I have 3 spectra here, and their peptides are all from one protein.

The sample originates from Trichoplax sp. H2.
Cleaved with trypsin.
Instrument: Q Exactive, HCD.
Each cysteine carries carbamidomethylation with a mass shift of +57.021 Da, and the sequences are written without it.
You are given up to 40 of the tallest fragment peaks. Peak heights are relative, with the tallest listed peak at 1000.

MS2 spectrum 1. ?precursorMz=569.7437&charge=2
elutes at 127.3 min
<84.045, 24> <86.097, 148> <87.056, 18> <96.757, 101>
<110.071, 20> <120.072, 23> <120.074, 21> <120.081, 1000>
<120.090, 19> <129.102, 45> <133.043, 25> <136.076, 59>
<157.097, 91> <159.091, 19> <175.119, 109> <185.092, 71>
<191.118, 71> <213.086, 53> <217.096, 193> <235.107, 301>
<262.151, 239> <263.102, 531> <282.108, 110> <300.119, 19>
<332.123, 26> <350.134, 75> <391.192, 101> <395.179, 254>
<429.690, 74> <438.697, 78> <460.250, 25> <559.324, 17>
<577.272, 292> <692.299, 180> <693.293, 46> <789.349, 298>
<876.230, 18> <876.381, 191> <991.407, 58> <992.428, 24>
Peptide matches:
#1 FDSPDWESR: 0.99
Fragment ions: 175.119 y1, 262.151 y2, 391.192 y3, 577.272 y4, 692.299 y5, 789.349 y6, 395.179 y6^2, 876.381 y7, 438.697 y7^2, 991.407 y8, 263.102 b2, 350.134 b3, 429.690 y7-H2O^2, 332.123 b3-H2O, 235.107 a2, 157.097 internal-SP-CO, 185.092 internal-SP, 213.086 internal-PD, 282.108 internal-DSP-H2O, 300.119 internal-DSP, 84.045 imm E-H2O, 120.081 imm F, 159.091 imm W

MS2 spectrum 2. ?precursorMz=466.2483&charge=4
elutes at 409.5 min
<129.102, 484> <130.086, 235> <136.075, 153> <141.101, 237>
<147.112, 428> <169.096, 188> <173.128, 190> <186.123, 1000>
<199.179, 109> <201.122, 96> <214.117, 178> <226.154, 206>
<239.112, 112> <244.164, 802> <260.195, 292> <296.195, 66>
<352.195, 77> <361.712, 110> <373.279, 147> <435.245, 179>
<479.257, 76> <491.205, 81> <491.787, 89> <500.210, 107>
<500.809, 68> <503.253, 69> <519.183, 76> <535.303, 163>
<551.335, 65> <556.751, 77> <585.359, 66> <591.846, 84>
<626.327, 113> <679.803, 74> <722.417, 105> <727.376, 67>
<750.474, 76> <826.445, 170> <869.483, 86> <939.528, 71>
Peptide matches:
#1 CKDDELTHLYTLILK: 0.99
Fragment ions: 147.112 y1, 260.195 y2, 373.279 y3, 750.474 y6, 500.809 y8^2, 551.335 y9^2, 519.183 b4, 500.210 b8^2, 556.751 b9^2, 129.102 y1-H2O, 130.086 y1-NH3, 491.205 b8-H2O^2, 679.803 b11-H2O^2, 352.195 internal-LTH, 136.075 imm Y

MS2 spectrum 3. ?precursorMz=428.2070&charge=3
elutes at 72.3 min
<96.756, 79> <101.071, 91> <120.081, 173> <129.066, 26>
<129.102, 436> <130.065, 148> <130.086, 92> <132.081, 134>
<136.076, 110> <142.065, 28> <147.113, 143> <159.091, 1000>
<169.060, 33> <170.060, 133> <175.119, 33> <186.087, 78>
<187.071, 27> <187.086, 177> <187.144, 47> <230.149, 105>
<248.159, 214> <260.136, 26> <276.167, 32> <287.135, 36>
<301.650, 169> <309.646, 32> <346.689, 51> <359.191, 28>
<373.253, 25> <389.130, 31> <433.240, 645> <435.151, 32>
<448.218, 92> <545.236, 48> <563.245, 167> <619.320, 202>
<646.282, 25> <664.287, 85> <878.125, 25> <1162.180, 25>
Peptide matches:
#1 KFGDDTWGQTK: 0.99
Fragment ions: 147.113 y1, 248.159 y2, 433.240 y4, 619.320 y5, 276.167 b2, 448.218 b4, 563.245 b5, 664.287 b6, 129.102 y1-H2O, 130.086 y1-NH3, 230.149 y2-H2O, 359.191 y3-NH3, 301.650 y5-NH3^2, 545.236 b5-H2O, 646.282 b6-H2O, 186.087 internal-GQ, 287.135 internal-GQT, 389.130 internal-GDDT, 435.151 internal-FGDD, 101.071 imm Q, 120.081 imm F, 159.091 imm W

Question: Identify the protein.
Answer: Calreticulin (TRIADDRAFT_63359, B3S3X6, Trichoplax adhaerens).

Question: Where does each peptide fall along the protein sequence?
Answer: FDSPDWESR (27-35), CKDDELTHLYTLILK (163-177), KFGDDTWGQTK (341-351).

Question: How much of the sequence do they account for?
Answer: covered=35; length=411 residues; coverage=9%